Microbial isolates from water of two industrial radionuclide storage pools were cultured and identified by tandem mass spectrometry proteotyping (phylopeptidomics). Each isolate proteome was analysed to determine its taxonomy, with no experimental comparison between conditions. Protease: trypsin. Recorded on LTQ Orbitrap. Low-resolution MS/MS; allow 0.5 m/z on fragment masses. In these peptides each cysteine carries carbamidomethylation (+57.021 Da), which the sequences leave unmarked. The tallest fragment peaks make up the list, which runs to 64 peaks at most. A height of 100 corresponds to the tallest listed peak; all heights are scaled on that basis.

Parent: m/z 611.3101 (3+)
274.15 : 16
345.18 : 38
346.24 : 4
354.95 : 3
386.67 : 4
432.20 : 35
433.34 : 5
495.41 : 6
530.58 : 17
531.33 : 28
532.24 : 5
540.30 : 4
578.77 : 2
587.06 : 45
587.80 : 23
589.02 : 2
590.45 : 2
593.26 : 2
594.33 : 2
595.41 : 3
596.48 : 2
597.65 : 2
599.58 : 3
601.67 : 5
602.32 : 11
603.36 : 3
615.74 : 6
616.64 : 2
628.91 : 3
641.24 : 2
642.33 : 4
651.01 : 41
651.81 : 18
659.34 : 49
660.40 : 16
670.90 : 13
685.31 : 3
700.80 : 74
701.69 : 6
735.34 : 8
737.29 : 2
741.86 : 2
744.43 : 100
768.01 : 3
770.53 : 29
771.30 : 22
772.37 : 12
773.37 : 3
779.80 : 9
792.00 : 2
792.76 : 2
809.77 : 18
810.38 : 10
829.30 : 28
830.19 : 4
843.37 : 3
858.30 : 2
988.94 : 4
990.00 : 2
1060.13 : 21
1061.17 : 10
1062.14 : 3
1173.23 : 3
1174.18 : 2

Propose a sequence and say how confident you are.
ALLCGNDNMAIGAVSAVR [0.99]

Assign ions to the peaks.
  744.43 b15^2
  700.80 b14^2
  659.34 y7
  587.06 b11^2
  651.01 b13^2 or y13-NH3^2
  345.18 y3
  432.20 y4
  829.30 b17^2
  531.33 y5
  530.58 b10^2
  660.40 y7 iso1
  274.15 y2
  602.32 y6
  779.80 b16^2
  735.34 b15-H2O^2
  615.74 b12^2
  433.34 y4 iso1
  532.24 y5 iso1
  386.67 y8^2
  843.37 y9
  768.01 y15^2
  603.36 y6 iso1
  858.30 b8
  641.24 y7-H2O

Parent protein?
Substrate-binding domain-containing protein (GJQ57_14035, A0A7X2HNL9, Ralstonia pickettii), residues 228 to 245 (other genes whose proteins hold it: 2).

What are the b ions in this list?
b8, b10, b11, b12, b14, b15, b16 and b17.